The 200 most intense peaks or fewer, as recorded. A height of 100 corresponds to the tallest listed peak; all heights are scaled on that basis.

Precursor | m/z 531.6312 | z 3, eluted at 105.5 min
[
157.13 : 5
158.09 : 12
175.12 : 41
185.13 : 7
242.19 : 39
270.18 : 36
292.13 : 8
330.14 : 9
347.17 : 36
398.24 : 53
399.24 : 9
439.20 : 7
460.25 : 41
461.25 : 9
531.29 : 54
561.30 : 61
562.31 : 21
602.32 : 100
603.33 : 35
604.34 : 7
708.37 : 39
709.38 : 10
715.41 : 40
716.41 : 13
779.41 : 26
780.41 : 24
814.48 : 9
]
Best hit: [Carbamidomethyl]-VIQYFAVIAAIGDR, fair
Measured neutral mass: 1591.872 Da
Assigned peaks:
175.12,y1
347.17,y3
460.25,y4
602.32,y6
715.41,y7
814.48,y8
270.18,b2
398.24,b3
561.30,b4
708.37,b5
779.41,b6
158.09,y1-17
330.14,y3-17
242.19,a2
157.13,int IA-28
185.13,int IA
292.13,int QY
439.20,int QYF
399.24,b3 isotope
461.25,y4 isotope
562.31,b4 isotope
603.33,y6 isotope
604.34,y6 2nd isotope
709.38,b5 isotope
716.41,y7 isotope
780.41,b6 isotope

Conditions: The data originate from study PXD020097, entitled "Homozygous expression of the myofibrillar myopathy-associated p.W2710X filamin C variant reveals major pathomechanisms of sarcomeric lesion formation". The biological material was derived from Mus musculus. Conditions of this sample: material: soleus muscle fiber sarcoplasm, laser-microdissected; extract: tryptic digest. Digestion: trypsin. Data acquired on Q Exactive.